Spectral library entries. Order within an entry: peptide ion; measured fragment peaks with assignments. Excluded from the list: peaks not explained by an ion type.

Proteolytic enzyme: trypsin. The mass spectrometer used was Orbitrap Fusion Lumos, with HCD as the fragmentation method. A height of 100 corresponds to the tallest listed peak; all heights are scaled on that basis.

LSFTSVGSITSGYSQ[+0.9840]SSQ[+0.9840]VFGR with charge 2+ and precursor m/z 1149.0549
  120.0811[32] immonium F
  136.0760[16] immonium Y
  175.1194[14] y1
  201.1238[13] b2
  232.1409[13] y2
  318.1456[19] internal-SFT-H2O
  330.1821[12] b3-H2O
  336.1559[11] internal-SFT
  379.2097[17] y3
  478.2776[15] y4
  781.3881[18] y7
  997.4677[18] y9
  1160.5295[11] y10
  1217.5527[32] y11
  1304.5847[38] y12
  1405.6228[100] y13
  1518.7164[22] y14
  1605.7517[21] y15
  1662.7733[80] y16
  1761.8394[13] y17
  1848.8748[13] y18
ID confidence: confident

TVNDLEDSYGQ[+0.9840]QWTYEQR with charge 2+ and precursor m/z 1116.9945
  136.0762[17] immonium Y
  173.1290[100] a2
  175.1195[45] y1
  187.0719[13] internal-GQ[+0.9840]
  201.1239[67] b2
  230.0778[47] internal-ND
  243.1346[10] internal-LE
  286.1528[9] y2-NH3
  293.1141[21] internal-YE
  303.1784[48] y2
  315.1670[20] b3
  329.1466[14] internal-VND
  343.1623[38] internal-NDL
  358.1620[11] internal-DLE
  412.1844[12] b4-H2O
  430.1946[45] b4
  432.2220[21] y3
  472.2054[12] internal-NDLE
  595.2854[32] y4
  696.3336[42] y5
  882.4134[38] y6
  993.4478[11] y7-NH3
  1010.4731[30] y7
  1139.5164[19] y8
  1179.5159[10] y9-NH3
  1196.5378[97] y9
  1359.6014[41] y10
  1446.6342[60] y11
  1561.6611[51] y12
  1672.6940[11] y13-H2O
  1690.7046[41] y13
  1803.7899[11] y14
ID confidence: confident